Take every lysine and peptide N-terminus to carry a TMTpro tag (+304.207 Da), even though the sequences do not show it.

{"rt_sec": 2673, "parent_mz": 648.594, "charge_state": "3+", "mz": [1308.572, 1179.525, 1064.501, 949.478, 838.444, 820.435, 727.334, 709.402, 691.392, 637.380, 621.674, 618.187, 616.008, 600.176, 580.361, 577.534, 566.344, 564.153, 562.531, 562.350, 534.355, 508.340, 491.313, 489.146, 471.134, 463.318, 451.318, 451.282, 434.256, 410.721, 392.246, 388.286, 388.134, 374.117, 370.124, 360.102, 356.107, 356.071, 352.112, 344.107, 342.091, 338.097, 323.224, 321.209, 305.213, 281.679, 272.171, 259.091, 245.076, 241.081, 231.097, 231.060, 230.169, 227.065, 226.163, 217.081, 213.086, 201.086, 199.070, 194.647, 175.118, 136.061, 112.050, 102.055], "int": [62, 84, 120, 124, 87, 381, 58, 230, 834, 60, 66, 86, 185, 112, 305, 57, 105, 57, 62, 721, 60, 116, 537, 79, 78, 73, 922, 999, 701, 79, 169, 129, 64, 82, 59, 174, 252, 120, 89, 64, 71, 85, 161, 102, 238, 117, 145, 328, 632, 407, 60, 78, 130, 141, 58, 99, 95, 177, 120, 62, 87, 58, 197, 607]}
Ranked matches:
#1 SVAEEEDDEEEDED [confident]
Modified residues: only the fixed ones
Formula: C70[13C]7H115N15[15N]2O41
Backbone bonds with an ion: 9 of 13
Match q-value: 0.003
Precursor neutral mass: 1942.760 Da
Peptide ends: one end was not made by the enzyme
Residues whose order the peaks leave open: E10-D14
Identified fragments: b4 691.39 | b3 562.35 | y2-H2O 245.08 | immonium E 102.06 | b2 491.31 | b5 820.44 | internal EED-H2O 356.11 | cleaved tag 305.21 | y3-H2O 360.10 | b1 392.25 | b6 949.48 | b7 1064.50 | y5-H2O 618.19 | b8 1179.53 | internal EED 374.12 | y4-H2O 489.15 | a2 463.32 | internal EEE 388.13 | b9 1308.57 | a3 534.36 | internal EEE-H2O 370.12

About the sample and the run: Conditions of this sample: fraction: 1. enzyme=trypsin. For these spectra the fragmentation method was HCD.